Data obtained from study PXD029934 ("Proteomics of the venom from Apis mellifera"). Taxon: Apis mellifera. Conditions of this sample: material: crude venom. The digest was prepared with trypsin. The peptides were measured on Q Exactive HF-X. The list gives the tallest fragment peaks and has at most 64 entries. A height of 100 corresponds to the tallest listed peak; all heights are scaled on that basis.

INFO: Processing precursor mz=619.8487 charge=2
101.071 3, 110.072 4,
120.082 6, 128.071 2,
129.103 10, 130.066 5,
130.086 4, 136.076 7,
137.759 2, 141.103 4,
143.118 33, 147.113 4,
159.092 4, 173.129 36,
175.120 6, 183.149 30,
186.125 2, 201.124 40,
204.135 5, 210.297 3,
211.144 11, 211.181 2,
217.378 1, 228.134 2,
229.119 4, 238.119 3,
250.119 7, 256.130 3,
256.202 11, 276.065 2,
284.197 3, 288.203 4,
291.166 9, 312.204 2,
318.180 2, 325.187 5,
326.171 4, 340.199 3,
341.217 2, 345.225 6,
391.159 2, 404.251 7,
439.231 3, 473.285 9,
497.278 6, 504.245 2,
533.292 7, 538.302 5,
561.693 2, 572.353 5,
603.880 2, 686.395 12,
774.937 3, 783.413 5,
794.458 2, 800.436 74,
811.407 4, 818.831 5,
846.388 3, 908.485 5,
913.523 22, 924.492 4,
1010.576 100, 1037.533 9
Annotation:
ion	m/z
y1	175.12
y2	288.20
y3	345.23
y4	473.29
y5	572.35
y6	686.40
y7	800.44
y8	913.52
y9	1010.58
b2	229.12
b3	326.17
y7-NH3	783.41
y9-NH3++	497.28
a2	201.12
internal LP-CO	183.15
internal LP	211.14
internal IN	228.13
internal PIN	325.19
internal PINN	439.23
internal PINNV	538.30
Imm-Q	101.07
Best hit: DLPINNVQGLR
Probability: 99%
Also possible: none
PTMs: none; Formula: C53H91N17O17; Calculated mass: 1237.6779 Da; Matched intensity: 60%; Backbone bonds with an ion: 9 of 10; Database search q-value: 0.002; Source protein: Transferrin (Tsf1, Q86PH6); Protein positions: 132-142; Observed mass: 1237.683 Da